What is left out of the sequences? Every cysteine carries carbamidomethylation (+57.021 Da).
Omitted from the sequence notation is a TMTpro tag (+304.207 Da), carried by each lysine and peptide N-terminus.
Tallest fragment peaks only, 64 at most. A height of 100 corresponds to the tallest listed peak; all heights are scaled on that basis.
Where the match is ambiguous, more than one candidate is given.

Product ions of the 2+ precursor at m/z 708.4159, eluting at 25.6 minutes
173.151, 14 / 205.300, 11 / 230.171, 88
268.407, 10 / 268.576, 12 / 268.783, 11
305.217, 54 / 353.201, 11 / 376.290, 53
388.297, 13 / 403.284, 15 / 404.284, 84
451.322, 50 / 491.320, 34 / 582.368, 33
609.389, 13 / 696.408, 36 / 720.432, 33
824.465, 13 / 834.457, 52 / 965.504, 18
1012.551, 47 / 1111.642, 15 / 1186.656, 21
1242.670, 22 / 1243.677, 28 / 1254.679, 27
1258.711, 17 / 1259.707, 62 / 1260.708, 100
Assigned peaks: y1 +K at 451.32; y2 +M at 582.37; y3 +N at 696.41; y4 +Q at 824.47; y6 +ST at 1012.55; b1 +V at 404.28; b2 +S at 491.32; b4 +TQ at 720.43; b5 +N at 834.46; b6 +M at 965.50; a1 at 376.29; intact tag at 305.22
Suggested sequence: VSTQNMK, 0.99
Elemental formula: C48[13C]14H108N12[15N]4O18S
Calculated monoisotopic mass: 1414.8099 Da
Share of listed intensity explained: 51%
Cleavages seen: 6 of 6
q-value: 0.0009
Species: Mus musculus
Measured neutral mass: 1414.817 Da

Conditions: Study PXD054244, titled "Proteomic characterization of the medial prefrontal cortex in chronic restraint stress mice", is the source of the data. Species: Mus musculus. Sample conditions: material: medial prefrontal cortex. Proteolysis: trypsin. Spectrometer: Orbitrap Fusion Lumos.